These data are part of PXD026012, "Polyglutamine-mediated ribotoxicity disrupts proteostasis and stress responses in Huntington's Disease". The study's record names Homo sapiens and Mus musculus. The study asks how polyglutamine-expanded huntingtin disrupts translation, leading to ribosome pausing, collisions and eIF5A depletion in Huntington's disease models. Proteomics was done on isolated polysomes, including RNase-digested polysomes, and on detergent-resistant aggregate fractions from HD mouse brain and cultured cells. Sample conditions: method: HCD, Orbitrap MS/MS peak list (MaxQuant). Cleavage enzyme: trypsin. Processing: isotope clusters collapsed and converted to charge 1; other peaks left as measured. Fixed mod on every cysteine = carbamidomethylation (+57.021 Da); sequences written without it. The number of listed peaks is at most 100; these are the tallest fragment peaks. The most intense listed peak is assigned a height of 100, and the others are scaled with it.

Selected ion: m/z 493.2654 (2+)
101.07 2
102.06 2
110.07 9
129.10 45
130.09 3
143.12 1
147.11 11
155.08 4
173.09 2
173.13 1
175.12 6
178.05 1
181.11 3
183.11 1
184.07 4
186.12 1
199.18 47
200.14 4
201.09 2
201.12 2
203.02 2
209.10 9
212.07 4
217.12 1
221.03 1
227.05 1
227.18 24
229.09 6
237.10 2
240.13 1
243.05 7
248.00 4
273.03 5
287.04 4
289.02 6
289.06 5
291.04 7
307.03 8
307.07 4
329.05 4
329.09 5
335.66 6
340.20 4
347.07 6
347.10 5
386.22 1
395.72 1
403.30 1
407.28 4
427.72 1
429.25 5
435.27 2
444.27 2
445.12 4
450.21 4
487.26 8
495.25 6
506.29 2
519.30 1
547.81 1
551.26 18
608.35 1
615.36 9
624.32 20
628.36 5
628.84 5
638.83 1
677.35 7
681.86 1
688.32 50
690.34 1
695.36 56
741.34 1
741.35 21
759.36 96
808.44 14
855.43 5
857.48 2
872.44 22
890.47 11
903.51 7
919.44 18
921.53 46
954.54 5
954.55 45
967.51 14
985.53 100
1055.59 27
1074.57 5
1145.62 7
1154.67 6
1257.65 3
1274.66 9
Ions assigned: 175.12 is y1 +R | 450.21 is y3 +QM[+15.9949] | 551.26 is y4 +T | 688.32 is y5 +H | 759.36 is y6 +A | 872.44 is y7 +I | 227.18 is b2 +II | 435.27 is b4 +AH | 386.22 is y3-CH4SO | 487.26 is y4-CH4SO | 624.32 is y5-CH4SO | 335.66 is y5-H2O++ | 695.36 is y6-CH4SO | 741.35 is y6-H2O | 808.44 is y7-CH4SO | 427.72 is y7-H2O++ | 199.18 is a2 | 407.28 is a4 | 985.53 is parent | 101.07 is imm(Q) | 110.07 is imm(H)
Putative peptide: IIAHTQM[+15.9949]R (confidence 0.99)
Modifications: oxidation on M7
Monoisotopic mass: 984.5175 Da
Intensity explained: 53%
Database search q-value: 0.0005
Protein match: Large ribosomal subunit protein uL3 (Rpl3, P27659)
Location: 162-169
Species: Mus musculus
Measured neutral mass: 984.516 Da
Order taken from the database: Q6-M7